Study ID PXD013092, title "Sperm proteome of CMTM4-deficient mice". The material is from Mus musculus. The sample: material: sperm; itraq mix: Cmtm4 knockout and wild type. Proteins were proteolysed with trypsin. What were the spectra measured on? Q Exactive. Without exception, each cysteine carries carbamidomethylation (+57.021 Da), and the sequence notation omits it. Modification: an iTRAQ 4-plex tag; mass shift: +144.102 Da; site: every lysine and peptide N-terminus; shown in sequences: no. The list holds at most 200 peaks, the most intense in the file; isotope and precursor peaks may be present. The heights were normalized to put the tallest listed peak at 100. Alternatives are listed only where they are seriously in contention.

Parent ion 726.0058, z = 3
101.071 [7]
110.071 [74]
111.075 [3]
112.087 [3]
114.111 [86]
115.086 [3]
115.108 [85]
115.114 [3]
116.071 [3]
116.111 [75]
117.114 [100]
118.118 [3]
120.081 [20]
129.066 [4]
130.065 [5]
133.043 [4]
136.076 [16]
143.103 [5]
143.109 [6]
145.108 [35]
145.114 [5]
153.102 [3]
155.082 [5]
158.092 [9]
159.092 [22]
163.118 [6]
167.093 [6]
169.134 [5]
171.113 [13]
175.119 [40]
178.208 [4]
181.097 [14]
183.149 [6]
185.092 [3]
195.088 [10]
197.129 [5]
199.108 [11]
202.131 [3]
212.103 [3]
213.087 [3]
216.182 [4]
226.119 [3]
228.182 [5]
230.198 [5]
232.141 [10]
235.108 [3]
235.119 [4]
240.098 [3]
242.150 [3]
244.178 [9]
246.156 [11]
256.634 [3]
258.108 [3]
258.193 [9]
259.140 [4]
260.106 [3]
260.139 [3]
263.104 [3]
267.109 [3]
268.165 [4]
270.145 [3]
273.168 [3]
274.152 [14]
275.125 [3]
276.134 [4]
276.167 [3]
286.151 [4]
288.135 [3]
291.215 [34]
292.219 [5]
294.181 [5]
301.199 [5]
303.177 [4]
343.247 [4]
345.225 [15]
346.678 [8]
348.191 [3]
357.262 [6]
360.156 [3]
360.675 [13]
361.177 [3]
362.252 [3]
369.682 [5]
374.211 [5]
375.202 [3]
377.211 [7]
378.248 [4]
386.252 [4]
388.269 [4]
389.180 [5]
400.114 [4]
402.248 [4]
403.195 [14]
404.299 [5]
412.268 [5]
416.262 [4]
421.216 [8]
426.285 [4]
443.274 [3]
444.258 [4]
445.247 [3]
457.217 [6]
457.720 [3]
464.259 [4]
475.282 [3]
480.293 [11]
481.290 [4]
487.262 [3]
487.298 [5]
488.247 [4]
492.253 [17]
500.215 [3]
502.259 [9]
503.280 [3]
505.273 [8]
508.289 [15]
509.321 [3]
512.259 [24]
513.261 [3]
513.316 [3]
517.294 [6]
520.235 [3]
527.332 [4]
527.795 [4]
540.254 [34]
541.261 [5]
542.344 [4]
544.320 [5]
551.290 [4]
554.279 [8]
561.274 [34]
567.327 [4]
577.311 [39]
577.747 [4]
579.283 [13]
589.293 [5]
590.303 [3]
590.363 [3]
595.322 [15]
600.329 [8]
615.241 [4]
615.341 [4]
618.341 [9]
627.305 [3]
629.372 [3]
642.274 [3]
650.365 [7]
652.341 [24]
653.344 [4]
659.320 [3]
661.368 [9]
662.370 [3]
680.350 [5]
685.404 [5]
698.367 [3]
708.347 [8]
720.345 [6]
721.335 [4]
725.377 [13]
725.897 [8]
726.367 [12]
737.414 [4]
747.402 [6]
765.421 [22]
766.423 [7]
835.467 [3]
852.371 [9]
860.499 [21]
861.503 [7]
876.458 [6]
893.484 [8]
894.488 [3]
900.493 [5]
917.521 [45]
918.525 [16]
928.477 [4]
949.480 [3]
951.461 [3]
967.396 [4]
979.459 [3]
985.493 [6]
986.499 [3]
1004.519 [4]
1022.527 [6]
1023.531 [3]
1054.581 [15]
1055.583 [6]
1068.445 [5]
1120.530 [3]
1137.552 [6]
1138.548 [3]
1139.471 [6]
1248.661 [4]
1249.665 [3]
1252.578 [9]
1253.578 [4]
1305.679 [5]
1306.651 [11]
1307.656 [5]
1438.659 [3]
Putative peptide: EEHPTWDDEQLFQTTR, probability 0.99
Formula: C92[13C]3H138N25[15N]O33
Mass error: -1.6 ppm
Share of listed intensity explained: 47%
Cleavages seen: 14 of 15
Source protein: Prostaglandin G/H synthase 1 (Ptgs1, P22437)
Species: Mus musculus
Residues whose order the peaks leave open: P4-T5
Peak labels:
* 101.07 = imm(Q)
* 110.07 = imm(H)
* 111.08 = imm(H) iso1
* 112.09 = imm(R-NH3)
* 114.11 = tag reporter
* 115.11 = tag reporter
* 115.11 = tag reporter
* 116.11 = tag reporter
* 117.11 = tag reporter
* 118.12 = tag reporter iso1
* 120.08 = imm(F)
* 145.11 = tag ion
* 158.09 = y1-NH3
* 159.09 = imm(W)
* 175.12 = y1
* 246.16 = a1
* 259.14 = y2-NH3
* 274.15 = b1
* 276.17 = y2
* 360.68 = b5-H2O++
* 361.18 = b5-H2O++ iso1
* 369.68 = b5++
* 374.21 = y6-H2O++
* 375.20 = a2
* 377.21 = y3
* 403.20 = b2
* 487.26 = y4-H2O
* 488.25 = y4-NH3
* 500.22 = int. PTWD
* 505.27 = y4
* 512.26 = a3
* 513.26 = a3 iso1
* 520.24 = b7++
* 540.25 = b3
* 541.26 = b3 iso1
* 577.75 = b8++
* 615.24 = int. PTWDD
* 642.27 = b9++
* 652.34 = y5
* 653.34 = y5 iso1
* 765.42 = y6
* 766.42 = y6 iso1
* 876.46 = y7-NH3
* 893.48 = y7
* 894.49 = y7 iso1
* 1004.52 = y8-H2O
* 1022.53 = y8
* 1023.53 = y8 iso1
* 1120.53 = y9-NH3
* 1137.55 = y9
* 1138.55 = y9 iso1
* 1252.58 = y10
* 1253.58 = y10 iso1
* 1438.66 = y11